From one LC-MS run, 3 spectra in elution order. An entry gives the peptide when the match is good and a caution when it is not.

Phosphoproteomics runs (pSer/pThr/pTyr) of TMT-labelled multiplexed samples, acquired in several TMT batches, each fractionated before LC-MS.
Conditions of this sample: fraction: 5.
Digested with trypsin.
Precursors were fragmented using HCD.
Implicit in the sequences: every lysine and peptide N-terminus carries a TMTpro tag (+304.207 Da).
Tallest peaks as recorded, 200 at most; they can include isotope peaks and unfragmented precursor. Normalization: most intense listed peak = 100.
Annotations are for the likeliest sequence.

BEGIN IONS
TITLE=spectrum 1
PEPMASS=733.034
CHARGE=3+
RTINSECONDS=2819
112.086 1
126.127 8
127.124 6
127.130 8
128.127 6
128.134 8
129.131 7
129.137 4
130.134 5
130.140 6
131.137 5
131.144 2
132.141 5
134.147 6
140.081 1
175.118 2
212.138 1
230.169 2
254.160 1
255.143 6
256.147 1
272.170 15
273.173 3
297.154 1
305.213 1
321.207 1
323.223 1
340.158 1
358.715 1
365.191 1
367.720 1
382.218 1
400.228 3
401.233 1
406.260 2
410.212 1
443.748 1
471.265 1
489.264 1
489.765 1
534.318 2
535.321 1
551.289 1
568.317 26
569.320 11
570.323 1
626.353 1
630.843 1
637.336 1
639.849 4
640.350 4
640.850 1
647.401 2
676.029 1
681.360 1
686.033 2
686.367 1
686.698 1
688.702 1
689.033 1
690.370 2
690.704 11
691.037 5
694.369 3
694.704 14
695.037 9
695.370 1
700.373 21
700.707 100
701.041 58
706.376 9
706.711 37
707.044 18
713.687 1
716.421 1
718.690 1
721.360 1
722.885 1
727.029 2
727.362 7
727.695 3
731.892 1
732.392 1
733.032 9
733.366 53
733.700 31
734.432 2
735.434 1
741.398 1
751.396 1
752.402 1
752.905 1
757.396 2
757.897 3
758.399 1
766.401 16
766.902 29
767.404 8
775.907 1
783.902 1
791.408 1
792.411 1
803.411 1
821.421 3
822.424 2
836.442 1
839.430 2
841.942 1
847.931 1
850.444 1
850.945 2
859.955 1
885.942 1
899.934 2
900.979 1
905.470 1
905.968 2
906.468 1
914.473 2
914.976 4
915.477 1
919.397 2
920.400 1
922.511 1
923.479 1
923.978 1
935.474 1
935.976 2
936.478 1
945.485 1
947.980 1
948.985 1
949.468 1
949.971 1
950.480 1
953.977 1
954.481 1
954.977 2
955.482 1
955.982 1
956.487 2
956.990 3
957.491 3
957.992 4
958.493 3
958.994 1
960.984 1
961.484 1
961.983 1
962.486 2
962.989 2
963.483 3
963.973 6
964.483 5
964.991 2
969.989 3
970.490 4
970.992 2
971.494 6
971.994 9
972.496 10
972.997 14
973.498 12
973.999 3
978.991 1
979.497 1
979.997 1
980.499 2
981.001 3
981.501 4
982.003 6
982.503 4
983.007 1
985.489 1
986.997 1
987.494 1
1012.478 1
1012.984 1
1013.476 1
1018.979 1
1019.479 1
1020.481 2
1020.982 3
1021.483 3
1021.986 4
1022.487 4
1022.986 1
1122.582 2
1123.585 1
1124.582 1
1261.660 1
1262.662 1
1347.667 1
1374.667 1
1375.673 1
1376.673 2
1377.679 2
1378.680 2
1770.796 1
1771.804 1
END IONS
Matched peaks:
- b12-H3PO4++ 13C, 766.902
- y5+, 568.317
- parent-H3PO4+++, 700.373
- b12-H3PO4++, 766.401
- y2+, 272.170
- y5+ 13C, 569.320
- parent+++, 733.032
- reporter, 128.134
- reporter, 126.127
- reporter, 127.130
- b12-H3PO4++ 13C2, 767.404
- reporter, 129.131
- parent-NH3+++, 727.362
- reporter, 130.140
- reporter, 134.147
- reporter, 127.124
- reporter, 128.127
- y2-NH3+, 255.143
- reporter, 131.137
- reporter, 132.141
- reporter, 130.134
- b9++, 639.849
- reporter, 129.137
- b9++ 13C, 640.350
- y8-H3PO4+, 821.421
- parent-NH3+++ 13C, 727.695
- y3+, 400.228
- y2+ 13C, 273.173
- y1+, 175.118
- b3+, 647.401
- b2+, 534.318
- y8-H3PO4+ 13C, 822.424
- y8+, 919.397
- reporter, 131.144
- b1+, 406.260
- b8+, 1122.582
- b15-H3PO4++, 914.473
- parent-H2O+++, 727.029
- b8+ 13C, 1123.585
- PAQ internal, 297.154
- tag ion, 305.213
- y8+ 13C, 920.400
- b8+ 13C2, 1124.582
- y2-NH3+ 13C, 256.147
- y9-H3PO4++, 489.264
- y5+ 13C2, 570.323
- b9++ 13C2, 640.850
- b9-NH3+, 1261.660
- y2-H2O+, 254.160
- y9-H3PO4++ 13C, 489.765
- b14-H3PO4++, 850.444
- y6-H3PO4+, 637.336
- y4+, 471.265
- b11-H2O++, 722.885
- b6+, 922.511
- b9-NH3+ 13C, 1262.662
- y3-H2O+, 382.218
- b4-H2O+, 716.421
- b2+ 13C, 535.321
- y3+ 13C, 401.233
- b9-H2O++, 630.843
- imm. R-NH3, 112.086
- y5-NH3+, 551.289
Candidate sequences:
* TQLSTSAERPSS[Phospho]PAQPR | 95%
* TQLSTSAERPS[Phospho]SPAQPR | 5%
Positional isomers that this scan does not fully resolve.
Neutral mass: 2196.080 Da
Stretches of unproven order: S4-S6, A7-E8, P10-S12

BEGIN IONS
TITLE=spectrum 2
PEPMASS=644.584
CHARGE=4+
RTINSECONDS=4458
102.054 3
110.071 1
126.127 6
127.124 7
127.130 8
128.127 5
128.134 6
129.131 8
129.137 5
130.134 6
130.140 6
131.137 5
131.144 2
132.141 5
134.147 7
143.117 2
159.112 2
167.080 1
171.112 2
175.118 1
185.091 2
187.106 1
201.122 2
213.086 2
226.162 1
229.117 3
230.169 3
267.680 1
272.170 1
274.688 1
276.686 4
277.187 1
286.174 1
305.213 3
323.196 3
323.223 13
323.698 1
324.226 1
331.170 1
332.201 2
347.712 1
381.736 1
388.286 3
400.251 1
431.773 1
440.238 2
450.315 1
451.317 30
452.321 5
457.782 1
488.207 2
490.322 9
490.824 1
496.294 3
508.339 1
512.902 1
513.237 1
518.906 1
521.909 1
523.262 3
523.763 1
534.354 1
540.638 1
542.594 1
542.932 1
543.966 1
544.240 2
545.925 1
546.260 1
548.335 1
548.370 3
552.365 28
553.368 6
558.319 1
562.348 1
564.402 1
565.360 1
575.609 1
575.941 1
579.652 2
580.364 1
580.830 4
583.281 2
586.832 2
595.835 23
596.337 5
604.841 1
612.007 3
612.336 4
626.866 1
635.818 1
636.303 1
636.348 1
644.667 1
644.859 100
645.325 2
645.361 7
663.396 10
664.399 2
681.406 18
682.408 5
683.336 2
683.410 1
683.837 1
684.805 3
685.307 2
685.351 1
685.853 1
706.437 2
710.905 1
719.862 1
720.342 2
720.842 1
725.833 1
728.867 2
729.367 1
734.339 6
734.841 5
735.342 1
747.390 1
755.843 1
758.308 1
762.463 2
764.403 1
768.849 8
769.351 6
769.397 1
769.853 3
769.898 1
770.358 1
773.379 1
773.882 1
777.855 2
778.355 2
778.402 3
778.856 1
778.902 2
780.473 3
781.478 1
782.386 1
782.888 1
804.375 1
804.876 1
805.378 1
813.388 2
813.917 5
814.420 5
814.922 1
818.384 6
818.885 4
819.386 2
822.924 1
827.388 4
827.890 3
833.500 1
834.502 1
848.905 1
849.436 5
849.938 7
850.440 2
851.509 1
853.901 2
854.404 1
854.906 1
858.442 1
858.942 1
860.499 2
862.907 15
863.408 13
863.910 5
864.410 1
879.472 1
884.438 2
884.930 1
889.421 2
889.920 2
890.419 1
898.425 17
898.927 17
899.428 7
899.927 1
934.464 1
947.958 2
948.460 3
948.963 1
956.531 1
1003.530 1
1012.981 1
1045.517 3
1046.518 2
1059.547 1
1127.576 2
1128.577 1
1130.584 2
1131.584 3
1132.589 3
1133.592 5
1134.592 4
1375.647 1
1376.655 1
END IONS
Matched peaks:
- y1+, 451.317
- y2+, 552.365
- y3+, 681.406
- b14++ 13C, 898.927
- b14++, 898.425
- b13++, 862.907
- b13++ 13C, 863.408
- y3-H2O+, 663.396
- reporter, 127.130
- reporter, 129.131
- b11-H2O++, 768.849
- reporter, 127.124
- b14++ 13C2, 899.428
- reporter, 134.147
- b14-H3PO4++ 13C, 849.938
- reporter, 128.134
- reporter, 130.134
- b12-H2O++, 818.384
- reporter, 130.140
- reporter, 126.127
- b11-H2O++ 13C, 769.351
- b10++, 734.339
- y2+ 13C, 553.368
- b14-H3PO4++, 849.436
- reporter, 131.137
- b10++ 13C, 734.841
- reporter, 128.127
- b13-H3PO4++ 13C, 814.420
- b13-H3PO4++, 813.917
- reporter, 132.141
- reporter, 129.137
- y3+ 13C, 682.408
- y1+ 13C, 452.321
- b13++ 13C2, 863.910
- b12-H2O++ 13C, 818.885
- y2++, 276.686
- b12++, 827.388
- b7-H3PO4+, 1045.517
- tag ion, 305.213
- b11-H2O++ 13C2, 769.853
- b7-H3PO4++, 523.262
- b9++, 684.805
- y4+, 780.473
- b15++ 13C, 948.460
- b12-H3PO4++, 778.402
- b12++ 13C, 827.890
- imm. E, 102.054
- VE internal, 229.117
- reporter, 131.144
- y3-H2O+ 13C, 664.399
- b11++, 777.855
- b15++, 947.958
- b9++ 13C, 685.307
- PS internal, 185.091
- b11++ 13C, 778.355
- VA internal, 171.112
- b14-H2O++, 889.421
- VA-CO internal, 143.117
- y3-H2O++, 332.201
- b14-H3PO4++ 13C2, 850.440
- b12-H3PO4++ 13C, 778.902
- b7-H3PO4+ 13C, 1046.518
- b11-H3PO4++, 728.867
- y4-H2O+, 762.463
- b12-H2O++ 13C2, 819.386
- b14-H2O++ 13C, 889.920
- VE-CO internal, 201.122
- VS-CO internal, 159.112
- b13-H2O++, 853.901
- b9-H3PO4++, 635.818
- b13-H2O++ 13C, 854.404
- VS internal, 187.106
- b13-H3PO4++ 13C2, 814.922
- y4-H2O++, 381.736
- b11-H3PO4++ 13C, 729.367
- b10++ 13C2, 735.342
- b7-H3PO4++ 13C, 523.763
- y1++, 226.162
- PS-H2O internal, 167.080
- y2-H2O++, 267.680
- b15++ 13C2, 948.963
- b14-H2O++ 13C2, 890.419
- b10-H3PO4++, 685.351
- b10-NH3++, 725.833
- y2-H2O+, 534.354
- y5+, 851.509
- b11-H2O++ 13C3, 770.358
- y2++ 13C, 277.187
- y3+ 13C2, 683.410
- b13-H2O++ 13C2, 854.906
- b14++ 13C3, 899.927
- b13++ 13C3, 864.410
- b10-H3PO4++ 13C, 685.853
- y5-H2O+, 833.500
- y4+ 13C, 781.478
- b11++ 13C2, 778.856
- VSV internal, 286.174
Candidate sequences:
* SEDRPSS[Phospho]PQVSVAAVETK | 75%
* SEDRPS[Phospho]SPQVSVAAVETK | 20%
Positional isomers that this scan does not fully resolve.
Neutral mass: 2574.307 Da

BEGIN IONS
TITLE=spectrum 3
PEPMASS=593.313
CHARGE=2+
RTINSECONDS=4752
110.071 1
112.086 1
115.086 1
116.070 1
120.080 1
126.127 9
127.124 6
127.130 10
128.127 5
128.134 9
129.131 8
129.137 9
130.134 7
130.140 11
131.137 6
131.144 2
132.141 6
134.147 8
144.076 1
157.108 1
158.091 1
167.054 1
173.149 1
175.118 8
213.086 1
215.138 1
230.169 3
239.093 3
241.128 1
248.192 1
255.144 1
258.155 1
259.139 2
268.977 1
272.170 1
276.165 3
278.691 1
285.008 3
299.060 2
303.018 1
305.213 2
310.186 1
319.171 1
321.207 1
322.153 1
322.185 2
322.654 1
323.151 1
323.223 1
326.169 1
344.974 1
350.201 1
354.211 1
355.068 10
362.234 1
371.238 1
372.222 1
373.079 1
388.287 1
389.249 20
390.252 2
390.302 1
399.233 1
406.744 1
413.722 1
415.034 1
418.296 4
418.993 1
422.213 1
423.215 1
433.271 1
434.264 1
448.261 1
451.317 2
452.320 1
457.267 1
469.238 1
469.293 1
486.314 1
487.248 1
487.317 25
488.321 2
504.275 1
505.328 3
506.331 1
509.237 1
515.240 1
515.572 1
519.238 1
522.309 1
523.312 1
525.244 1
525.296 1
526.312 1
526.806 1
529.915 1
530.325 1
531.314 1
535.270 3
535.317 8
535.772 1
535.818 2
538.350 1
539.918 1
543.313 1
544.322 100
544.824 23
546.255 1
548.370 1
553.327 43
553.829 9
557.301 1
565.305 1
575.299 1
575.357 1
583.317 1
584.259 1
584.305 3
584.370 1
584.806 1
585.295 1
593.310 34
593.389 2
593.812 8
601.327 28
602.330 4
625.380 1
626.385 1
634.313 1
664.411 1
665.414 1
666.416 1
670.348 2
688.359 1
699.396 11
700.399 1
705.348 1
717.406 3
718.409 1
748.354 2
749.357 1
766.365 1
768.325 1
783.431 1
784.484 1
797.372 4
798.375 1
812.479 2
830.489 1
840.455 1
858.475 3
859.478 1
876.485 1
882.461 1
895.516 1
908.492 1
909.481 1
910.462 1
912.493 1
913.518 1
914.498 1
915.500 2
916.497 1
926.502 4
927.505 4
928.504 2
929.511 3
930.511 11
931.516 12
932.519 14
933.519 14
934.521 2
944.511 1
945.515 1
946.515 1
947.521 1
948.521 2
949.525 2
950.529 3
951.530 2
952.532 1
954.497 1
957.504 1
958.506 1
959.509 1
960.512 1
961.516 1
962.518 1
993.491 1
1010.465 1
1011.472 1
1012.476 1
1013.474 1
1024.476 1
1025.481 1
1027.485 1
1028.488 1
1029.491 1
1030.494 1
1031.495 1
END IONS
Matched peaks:
- parent-H3PO4++, 544.322
- parent++, 593.310
- y5+, 601.327
- b2-H3PO4+, 487.317
- parent-H3PO4++ 13C, 544.824
- y3+, 389.249
- reporter, 130.140
- b4-H3PO4+, 699.396
- reporter, 127.130
- reporter, 126.127
- reporter, 129.137
- reporter, 128.134
- reporter, 129.131
- parent++ 13C, 593.812
- reporter, 134.147
- y1+, 175.118
- reporter, 130.134
- reporter, 132.141
- reporter, 127.124
- reporter, 131.137
- reporter, 128.127
- b4+, 797.372
- b1+, 418.296
- y5+ 13C, 602.330
- parent-H2O++, 584.305
- y2+, 276.165
- b5-H3PO4+, 812.479
- reporter, 131.144
- y2-NH3+, 259.139
- tag ion, 305.213
- y6-H3PO4+, 670.348
- b2-H3PO4+ 13C, 488.321
- y3+ 13C, 390.252
- y5-H2O+, 583.317
- y4-NH3+, 487.248
- a1+, 390.302
- b4-H3PO4+ 13C, 700.399
- y1-NH3+, 158.091
- b6-H3PO4+, 913.518
- y3-H2O+, 371.238
- y3-NH3+, 372.222
- b5+, 910.462
- imm. R-NH3, 112.086
- parent-H2O++ 13C, 584.806
- b4+ 13C, 798.375
- b6-H2O+, 993.491
- b2+, 585.295
- y4+, 504.275
- PD internal, 213.086
- y6+, 768.325
- a5+, 882.461
- y1-H2O+, 157.108
- a2+, 557.301
- LT internal, 215.138
- b3-H3PO4+, 584.370
- PDL internal, 326.169
- y2-H2O+, 258.155
Candidate sequences:
* LS[Phospho]PDLTR | 85%
* LS[Phospho]PDITR | 10%
These differ only by I and L, which have the same mass.
Neutral mass: 1184.611 Da
Stretches of unproven order: none